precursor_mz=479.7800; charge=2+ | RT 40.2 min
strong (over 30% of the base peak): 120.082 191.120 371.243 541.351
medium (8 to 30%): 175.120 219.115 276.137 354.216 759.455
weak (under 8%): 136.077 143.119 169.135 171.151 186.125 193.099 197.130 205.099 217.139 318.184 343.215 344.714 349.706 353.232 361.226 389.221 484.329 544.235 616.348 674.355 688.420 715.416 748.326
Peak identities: 120.082 [imm(F)]; 169.135 [PV-CO internal]; 175.120 [y1+]; 191.120 [AF-CO internal]; 197.130 [PV internal]; 205.099 [FG internal]; 219.115 [AF internal]; 276.137 [AFG internal]; 318.184 [FGI internal]; 344.714 [y6++]; 353.232 [y3-H2O+]; 354.216 [y3-NH3+]; 371.243 [y3+]; 389.221 [AFGI internal]; 484.329 [y4+]; 541.351 [y5+]; 688.420 [y6+]; 759.455 [y7+]
Assignment: (carb)-RAFGIPVR
ID confidence: probable
Share of listed intensity explained: 92%
From protein: Cyclin-dependent kinase 5 (CDK5, Q00535)
Position in protein: 149-156
Residues the ladder does not order: P6-V7

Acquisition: Species of origin: Homo sapiens. Fragment ions were generated by HCD.